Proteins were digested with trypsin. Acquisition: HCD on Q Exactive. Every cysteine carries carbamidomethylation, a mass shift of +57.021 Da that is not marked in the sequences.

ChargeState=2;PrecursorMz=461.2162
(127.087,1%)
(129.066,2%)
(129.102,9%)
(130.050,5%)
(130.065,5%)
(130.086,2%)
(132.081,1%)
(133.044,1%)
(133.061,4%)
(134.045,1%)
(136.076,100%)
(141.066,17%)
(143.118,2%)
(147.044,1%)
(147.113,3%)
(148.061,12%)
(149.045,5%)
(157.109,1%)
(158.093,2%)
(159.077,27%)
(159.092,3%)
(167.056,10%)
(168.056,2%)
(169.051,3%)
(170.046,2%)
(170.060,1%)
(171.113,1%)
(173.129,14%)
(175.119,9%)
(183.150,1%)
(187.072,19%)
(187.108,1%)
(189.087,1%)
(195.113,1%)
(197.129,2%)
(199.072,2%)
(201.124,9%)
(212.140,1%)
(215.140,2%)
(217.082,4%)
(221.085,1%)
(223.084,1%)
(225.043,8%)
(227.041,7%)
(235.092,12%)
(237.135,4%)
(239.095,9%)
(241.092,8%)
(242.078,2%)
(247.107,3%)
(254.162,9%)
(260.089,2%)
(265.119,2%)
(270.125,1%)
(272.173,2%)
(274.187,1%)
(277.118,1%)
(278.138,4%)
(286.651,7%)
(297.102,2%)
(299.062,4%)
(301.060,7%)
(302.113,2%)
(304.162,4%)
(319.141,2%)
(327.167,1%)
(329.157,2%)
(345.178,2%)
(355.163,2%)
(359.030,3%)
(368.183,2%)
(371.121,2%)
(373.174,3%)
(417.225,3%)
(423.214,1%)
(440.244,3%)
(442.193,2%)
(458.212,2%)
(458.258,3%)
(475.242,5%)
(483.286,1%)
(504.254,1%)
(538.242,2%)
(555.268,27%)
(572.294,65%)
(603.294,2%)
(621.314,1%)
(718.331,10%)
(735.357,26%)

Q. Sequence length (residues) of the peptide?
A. 7 residues long.

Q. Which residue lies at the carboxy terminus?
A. Asparagine, N.

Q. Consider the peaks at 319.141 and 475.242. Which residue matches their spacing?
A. A difference of 156.101 is observed; it matches arginine (R), residue mass 156.101.

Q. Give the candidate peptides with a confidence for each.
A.
* GEYPRWN | 95%

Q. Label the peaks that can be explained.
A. 133.06: y1 | 136.08: Imm-Y | 159.08: a2 | 159.09: Imm-W | 187.07: b2 | 254.16: internal PR | 278.14: y4-NH3^2 | 286.65: y4^2 | 302.11: y2-NH3 | 319.14: y2 | 368.18: y5^2 | 417.23: internal YPR | 440.24: internal PRW | 458.21: y3-NH3 | 475.24: y3 | 555.27: y4-NH3 | 572.29: y4 | 603.29: b5 | 718.33: y5-NH3 | 735.36: y5

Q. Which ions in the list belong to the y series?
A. y1, y2, y3, y4 and y5.

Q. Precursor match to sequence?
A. Theory gives m/z 461.2143; the error is then +4.1 ppm.

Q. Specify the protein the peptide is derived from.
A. Beta-crystallin B1 (CRYBB1, P53674), residues 119 to 125.